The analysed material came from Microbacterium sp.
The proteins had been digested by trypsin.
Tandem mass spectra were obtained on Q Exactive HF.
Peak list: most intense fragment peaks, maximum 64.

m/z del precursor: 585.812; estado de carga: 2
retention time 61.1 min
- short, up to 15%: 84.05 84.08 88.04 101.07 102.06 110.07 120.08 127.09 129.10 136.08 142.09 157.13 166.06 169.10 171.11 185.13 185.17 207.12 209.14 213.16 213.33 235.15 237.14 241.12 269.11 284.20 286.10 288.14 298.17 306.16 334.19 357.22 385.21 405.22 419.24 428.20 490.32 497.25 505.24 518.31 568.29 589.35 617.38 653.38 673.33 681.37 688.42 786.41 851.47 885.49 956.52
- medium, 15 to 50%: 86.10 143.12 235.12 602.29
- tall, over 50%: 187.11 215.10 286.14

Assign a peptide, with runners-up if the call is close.
DVAVLAPHVYS
Chance of being right: 99%

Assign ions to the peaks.
* 86.10 = imm(L/I)
* 88.04 = a1+
* 110.07 = imm(H)
* 136.08 = imm(Y)
* 143.12 = int VA-CO
* 157.13 = int LA-CO
* 169.10 = int AP
* 171.11 = int VA
* 185.13 = int LA
* 185.17 = int VL-CO
* 187.11 = a2+
* 207.12 = int PH-CO
* 209.14 = int HV-CO
* 213.16 = int VL
* 215.10 = b2+
* 235.12 = int PH
* 237.14 = int HV
* 269.11 = y2+
* 284.20 = int AVL
* 286.14 = b3+
* 306.16 = int APH
* 334.19 = int PHV
* 357.22 = a4+
* 385.21 = b4+
* 405.22 = int APHV
* 419.24 = int LAPH
* 497.25 = int PHVY
* 505.24 = y4+
* 602.29 = y5+
* 673.33 = y6+
* 786.41 = y7+
* 885.49 = y8+
* 956.52 = y9+

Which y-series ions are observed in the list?
y2, y4, y5, y6, y7, y8 and y9.